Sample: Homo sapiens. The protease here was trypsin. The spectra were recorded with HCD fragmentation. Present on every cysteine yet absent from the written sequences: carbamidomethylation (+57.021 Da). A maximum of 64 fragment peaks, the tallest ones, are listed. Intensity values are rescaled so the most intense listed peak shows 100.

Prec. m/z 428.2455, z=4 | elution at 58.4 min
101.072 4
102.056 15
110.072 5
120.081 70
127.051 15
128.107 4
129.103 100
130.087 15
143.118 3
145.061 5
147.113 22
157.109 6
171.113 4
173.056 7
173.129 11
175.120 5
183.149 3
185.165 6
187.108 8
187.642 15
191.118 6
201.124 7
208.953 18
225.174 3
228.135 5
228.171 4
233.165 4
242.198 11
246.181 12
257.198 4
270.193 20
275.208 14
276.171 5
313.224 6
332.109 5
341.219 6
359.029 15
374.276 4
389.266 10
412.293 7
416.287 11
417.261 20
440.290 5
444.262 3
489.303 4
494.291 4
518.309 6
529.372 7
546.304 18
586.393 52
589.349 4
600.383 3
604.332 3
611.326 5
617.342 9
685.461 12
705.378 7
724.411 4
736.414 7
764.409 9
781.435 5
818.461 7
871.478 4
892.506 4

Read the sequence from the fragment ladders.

Precursor record: m/z 428.2455 | charge 4+ | neutral mass 1708.953 Da.

Stepping through the y ions from the C-terminus, beginning from water plus a proton (19.018):
y1 147.113: +128.095 = K
y2 275.208: +128.095 = K
y3 374.276: +99.068 = V
y4 489.303: +115.027 = D
y5 604.332: +115.029 = D
y6 705.378: +101.046 = T
y7 818.461: +113.083 = L/I
From: last y ion; to: whole peptide (MH+); difference: 891.50 = residues not identified by this step

b fragments, read from the N-terminus, starting with one proton (1.007):
b2 270.193: +269.186 = tentatively L/I + R, order unknown
b3 417.261: +147.068 = F
b4 546.304: +129.043 = E
b5 617.342: +71.038 = A
b6 764.409: +147.067 = F
b7 892.506: +128.097 = K

From these steps alone: (269.186 Da)FEAFKLTDDVKK. Any L could be I.

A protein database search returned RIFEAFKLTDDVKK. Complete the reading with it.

RI accounts for the 269.186 gap (calc. 269.185).
Total: 1708.951 Da calculated, 1708.953 Da from the precursor.

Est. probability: 0.99
Ions assigned: y1-18 (129.103), immonium F (120.081), y1 (147.113), b3 (417.261), b2 (270.193), b4 (546.304), immonium E (102.056), y1-17 (130.087), y3^2+ (187.642), y2 (275.208), a2 (242.198), a3 (389.266), b6 (764.409), b5 (617.342), y6 (705.378), y7 (818.461), a6 (736.414), a4 (518.309), int. TDD (332.109), y3 (374.276), b8-18^2+ (494.291), y4 (489.303), b7 (892.506), y2-18 (257.198), a5 (589.349), y5 (604.332)